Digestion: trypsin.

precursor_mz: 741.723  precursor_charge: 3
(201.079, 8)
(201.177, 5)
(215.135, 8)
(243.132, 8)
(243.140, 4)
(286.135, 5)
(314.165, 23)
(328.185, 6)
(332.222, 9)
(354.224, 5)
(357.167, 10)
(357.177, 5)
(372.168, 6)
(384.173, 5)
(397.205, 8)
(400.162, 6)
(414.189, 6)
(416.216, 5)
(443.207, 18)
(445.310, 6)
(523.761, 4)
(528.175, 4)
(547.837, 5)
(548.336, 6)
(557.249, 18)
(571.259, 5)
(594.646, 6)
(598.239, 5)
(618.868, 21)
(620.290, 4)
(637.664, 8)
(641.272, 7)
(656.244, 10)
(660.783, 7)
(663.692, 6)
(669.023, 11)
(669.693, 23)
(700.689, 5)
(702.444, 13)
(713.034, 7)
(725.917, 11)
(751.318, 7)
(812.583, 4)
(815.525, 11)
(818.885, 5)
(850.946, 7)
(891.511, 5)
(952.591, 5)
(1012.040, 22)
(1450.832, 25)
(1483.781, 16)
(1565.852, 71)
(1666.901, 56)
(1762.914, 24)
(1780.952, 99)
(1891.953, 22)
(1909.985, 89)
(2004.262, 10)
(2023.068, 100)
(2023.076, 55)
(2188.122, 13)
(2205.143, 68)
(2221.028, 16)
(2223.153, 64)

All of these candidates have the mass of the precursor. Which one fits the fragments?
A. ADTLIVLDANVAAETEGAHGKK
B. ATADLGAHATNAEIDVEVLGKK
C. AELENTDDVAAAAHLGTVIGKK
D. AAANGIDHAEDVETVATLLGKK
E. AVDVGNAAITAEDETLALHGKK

Answer: C (AELENTDDVAAAAHLGTVIGKK).

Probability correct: 0.99
Identified fragments:
mz,ion
243.132,EL internal
286.135,DVA internal
314.165,b3
332.222,y3
357.177,LEN internal
443.207,b4
445.310,y4
547.837,y11++
548.336,y11++ isotope
557.249,b5
618.868,y13++
641.272,b6-NH3
702.444,y7
725.917,y15++
815.525,y8
952.591,y9
1012.040,y20++
1450.832,y15
1565.852,y16
1666.901,y17
1762.914,y18-H2O
1780.952,y18
1891.953,b19
1909.985,y19
2023.076,y20
2223.153,parent